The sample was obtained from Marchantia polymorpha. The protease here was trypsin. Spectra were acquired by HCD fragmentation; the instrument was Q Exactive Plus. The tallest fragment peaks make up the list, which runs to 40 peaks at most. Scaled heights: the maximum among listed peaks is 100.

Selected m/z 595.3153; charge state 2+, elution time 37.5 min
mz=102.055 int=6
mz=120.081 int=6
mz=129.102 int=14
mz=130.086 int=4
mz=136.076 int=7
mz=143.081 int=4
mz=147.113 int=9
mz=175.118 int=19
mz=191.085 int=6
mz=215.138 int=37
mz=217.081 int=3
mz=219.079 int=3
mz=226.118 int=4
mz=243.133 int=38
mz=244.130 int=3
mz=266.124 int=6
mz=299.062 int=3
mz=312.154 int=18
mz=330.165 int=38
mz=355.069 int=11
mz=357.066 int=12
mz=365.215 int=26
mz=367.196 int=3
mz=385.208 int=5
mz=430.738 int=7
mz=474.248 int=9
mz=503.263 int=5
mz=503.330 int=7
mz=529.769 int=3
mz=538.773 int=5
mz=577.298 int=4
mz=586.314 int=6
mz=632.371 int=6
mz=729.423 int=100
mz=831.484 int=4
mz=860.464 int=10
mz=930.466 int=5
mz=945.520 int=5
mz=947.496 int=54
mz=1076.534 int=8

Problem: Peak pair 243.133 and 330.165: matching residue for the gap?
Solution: The peaks are 87.032 apart, matching serine (S) with residue mass 87.032.

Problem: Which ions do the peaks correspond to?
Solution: 175.12 (y(1)); 503.33 (y(4)); 632.37 (y(5)); 729.42 (y(6)); 365.22 (y(6)^2); 860.46 (y(7)); 430.74 (y(7)^2); 947.50 (y(8)); 474.25 (y(8)^2); 1076.53 (y(9)); 538.77 (y(9)^2); 243.13 (b(2)); 330.17 (b(3)); 930.47 (y(8)-NH3); 529.77 (y(9)-H2O^2); 312.15 (b(3)-H2O); 215.14 (a(2)); 586.31 (precursor-H2O^2); 191.09 (int SM-CO); 217.08 (int ES); 219.08 (int SM); 102.06 (imm E)

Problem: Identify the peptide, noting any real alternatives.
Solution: LESMPESIKR
Reliability: 0.99

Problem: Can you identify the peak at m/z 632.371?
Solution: At m/z 632.371: y(5), corresponding to the last 5 residues (ESIKR), charge 1+.